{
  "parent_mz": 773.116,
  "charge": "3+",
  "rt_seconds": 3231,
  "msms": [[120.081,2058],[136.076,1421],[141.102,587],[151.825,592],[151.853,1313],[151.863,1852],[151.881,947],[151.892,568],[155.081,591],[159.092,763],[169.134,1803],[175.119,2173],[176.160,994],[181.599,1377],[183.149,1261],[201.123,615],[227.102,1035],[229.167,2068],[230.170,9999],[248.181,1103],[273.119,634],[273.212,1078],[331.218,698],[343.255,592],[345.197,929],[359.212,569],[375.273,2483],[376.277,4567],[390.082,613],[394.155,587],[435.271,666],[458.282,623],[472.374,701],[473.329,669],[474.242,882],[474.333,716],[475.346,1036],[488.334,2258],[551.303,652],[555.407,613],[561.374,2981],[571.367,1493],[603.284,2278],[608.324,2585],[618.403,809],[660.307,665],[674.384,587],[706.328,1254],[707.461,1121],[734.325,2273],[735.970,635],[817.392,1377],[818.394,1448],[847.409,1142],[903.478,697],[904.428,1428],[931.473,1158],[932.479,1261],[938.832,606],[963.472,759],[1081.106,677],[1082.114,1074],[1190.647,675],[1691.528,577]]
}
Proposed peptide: (+229.16)-DEEMIGPIIDK(+229.16)LEK(+229.16)
Certainty: 99%
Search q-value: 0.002
Taxon: Rattus norvegicus
Neutral mass: 2316.326 Da
Marked peaks: whole tag = 230.170; b1 = 345.197; y1 = 376.277; b2 = 474.242; y4^2 = 488.334; b3 = 603.284; y3 = 618.403; a4 = 706.328; y8^2 = 707.461; b4 = 734.325; y9^2 = 735.970; b5 = 847.409; b6 = 904.428

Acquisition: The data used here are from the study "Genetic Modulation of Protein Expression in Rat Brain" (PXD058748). This sample is of Rattus norvegicus origin. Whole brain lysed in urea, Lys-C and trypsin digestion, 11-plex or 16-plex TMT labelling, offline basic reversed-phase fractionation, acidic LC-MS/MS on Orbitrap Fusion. The sample: material: whole brain. The peptides come from proteins digested with trypsin. Instrument: Orbitrap Fusion (fragmentation by HCD).